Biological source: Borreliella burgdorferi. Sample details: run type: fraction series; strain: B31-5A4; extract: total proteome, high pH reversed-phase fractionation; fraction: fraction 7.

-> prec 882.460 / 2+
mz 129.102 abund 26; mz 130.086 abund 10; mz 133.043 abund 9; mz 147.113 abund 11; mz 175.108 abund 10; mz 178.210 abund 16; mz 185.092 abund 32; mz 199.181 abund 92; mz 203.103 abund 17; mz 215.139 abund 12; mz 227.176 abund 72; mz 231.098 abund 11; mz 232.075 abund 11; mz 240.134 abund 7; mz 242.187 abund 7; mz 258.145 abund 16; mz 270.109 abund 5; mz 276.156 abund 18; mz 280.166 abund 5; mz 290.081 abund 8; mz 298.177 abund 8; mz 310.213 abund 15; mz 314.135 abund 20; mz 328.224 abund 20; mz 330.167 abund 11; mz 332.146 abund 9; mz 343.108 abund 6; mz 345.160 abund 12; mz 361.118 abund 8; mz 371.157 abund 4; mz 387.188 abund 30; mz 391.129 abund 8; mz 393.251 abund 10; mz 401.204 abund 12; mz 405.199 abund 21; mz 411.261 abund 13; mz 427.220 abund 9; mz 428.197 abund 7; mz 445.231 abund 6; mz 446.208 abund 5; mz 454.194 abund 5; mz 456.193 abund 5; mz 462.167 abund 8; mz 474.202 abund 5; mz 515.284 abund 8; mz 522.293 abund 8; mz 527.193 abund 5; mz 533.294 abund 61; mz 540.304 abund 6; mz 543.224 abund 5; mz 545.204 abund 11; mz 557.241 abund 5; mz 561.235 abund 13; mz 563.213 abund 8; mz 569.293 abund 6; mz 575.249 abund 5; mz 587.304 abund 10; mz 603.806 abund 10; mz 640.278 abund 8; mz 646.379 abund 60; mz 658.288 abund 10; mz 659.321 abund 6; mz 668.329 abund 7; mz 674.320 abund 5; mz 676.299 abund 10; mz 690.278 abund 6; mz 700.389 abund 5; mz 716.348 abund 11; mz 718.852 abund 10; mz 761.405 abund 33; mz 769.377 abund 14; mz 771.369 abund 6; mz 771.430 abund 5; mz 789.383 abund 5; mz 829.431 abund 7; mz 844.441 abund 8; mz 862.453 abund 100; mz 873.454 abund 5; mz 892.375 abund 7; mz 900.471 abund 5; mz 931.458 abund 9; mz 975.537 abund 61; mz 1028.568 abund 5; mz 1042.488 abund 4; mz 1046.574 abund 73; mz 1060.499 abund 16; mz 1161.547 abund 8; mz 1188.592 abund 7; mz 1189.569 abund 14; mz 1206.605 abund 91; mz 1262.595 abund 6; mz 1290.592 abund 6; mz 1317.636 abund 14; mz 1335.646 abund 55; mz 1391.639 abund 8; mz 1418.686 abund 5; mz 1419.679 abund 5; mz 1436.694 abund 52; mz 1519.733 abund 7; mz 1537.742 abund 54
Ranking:
  LLTTEC[Carbamidomethyl]AITDIKEEK, 99%
Formula: C75H130N18O28S | Cleavages seen: 13 of 14 | Precursor neutral mass: 1762.905 Da
Fragment matches: y1-H2O+ at 129.10, y1-NH3+ at 130.09, immonium C(cam) at 133.04, y1+ at 147.11, internal TT-CO at 175.11, internal TT-H2O at 185.09, a2+ at 199.18, internal TT at 203.10, internal LT at 215.14, b2+ at 227.18, internal TE at 231.10, internal C[Carbamidomethyl]A at 232.08, internal IK at 242.19, y2-H2O+ at 258.15, y2+ at 276.16, internal EC[Carbamidomethyl] at 290.08, b3-H2O+ at 310.21, internal TTE-H2O at 314.14, b3+ at 328.22, internal ITD at 330.17, internal TTE at 332.15, internal EC[Carbamidomethyl]A-H2O at 343.11, internal C[Carbamidomethyl]AI at 345.16, internal EC[Carbamidomethyl]A at 361.12, y3-H2O+ at 387.19, internal TEC[Carbamidomethyl] at 391.13, internal AITD at 401.20, y3+ at 405.20, b4-H2O+ at 411.26, internal LTTE at 445.23, internal C[Carbamidomethyl]AIT at 446.21, internal TEC[Carbamidomethyl]A at 462.17, internal EC[Carbamidomethyl]AI at 474.20, y4-H2O+ at 515.28, y4+ at 533.29, b5-H2O+ at 540.30, y10++ at 603.81, y5+ at 646.38, y11-H2O++ at 659.32, y11++ at 668.33, y12++ at 718.85, y6+ at 761.41, y13++ at 769.38, b7-H2O+ at 771.37, b7+ at 789.38, y7-H2O+ at 844.44, y7+ at 862.45, precursor-H2O++ at 873.45, y8+ at 975.54, y9-H2O+ at 1028.57, y9+ at 1046.57, y10-H2O+ at 1188.59, y10-NH3+ at 1189.57, y10+ at 1206.61, y11-H2O+ at 1317.64, y11+ at 1335.65, y12-H2O+ at 1418.69, y12-NH3+ at 1419.68, y12+ at 1436.69, y13-H2O+ at 1519.73, y13+ at 1537.74